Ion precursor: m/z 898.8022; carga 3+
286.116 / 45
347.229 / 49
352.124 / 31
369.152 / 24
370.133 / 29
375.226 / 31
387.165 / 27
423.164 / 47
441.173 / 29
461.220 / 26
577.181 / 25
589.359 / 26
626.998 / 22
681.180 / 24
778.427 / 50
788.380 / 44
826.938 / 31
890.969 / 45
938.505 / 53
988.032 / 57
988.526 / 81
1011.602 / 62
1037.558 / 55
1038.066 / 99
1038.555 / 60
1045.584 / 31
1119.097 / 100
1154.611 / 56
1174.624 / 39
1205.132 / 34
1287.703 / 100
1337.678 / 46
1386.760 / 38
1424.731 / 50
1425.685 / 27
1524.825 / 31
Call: NGNTAYVVTNHHVIEGASQIEISLK
Confidence: very high, 99%
Error: +2.8 ppm | Explained intensity: 60% | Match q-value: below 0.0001 | From protein: Membrane serine protease Do (BATR1942_18270, A0ABN3ZEK9) | Species: Bacillus atrophaeus | Measured neutral mass: 2693.385 Da
Explained peaks: b3 = 286.116; y3 = 347.229; b4-H2O = 369.152; b4-NH3 = 370.133; b4 = 387.165; b5-NH3 = 441.173; y5 = 589.359; y17^2 = 938.505; y18^2 = 988.032; y18^2 isotope = 988.526; y19^2 = 1037.558; y19^2 isotope = 1038.066; y10 = 1045.584; y20^2 = 1119.097; y21^2 = 1154.611; y11 = 1174.624; y22^2 = 1205.132; y12 = 1287.703; y13 = 1386.760

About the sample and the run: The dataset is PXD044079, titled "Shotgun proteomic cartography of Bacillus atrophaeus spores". Source species: Bacillus atrophaeus ATCC 9372. Sample details: strain: ATCC 9372; material: spores; extract: SDS-PAGE single band, trypsin digest. The enzyme used for digestion was trypsin. Mass spectrometer: Q Exactive HF.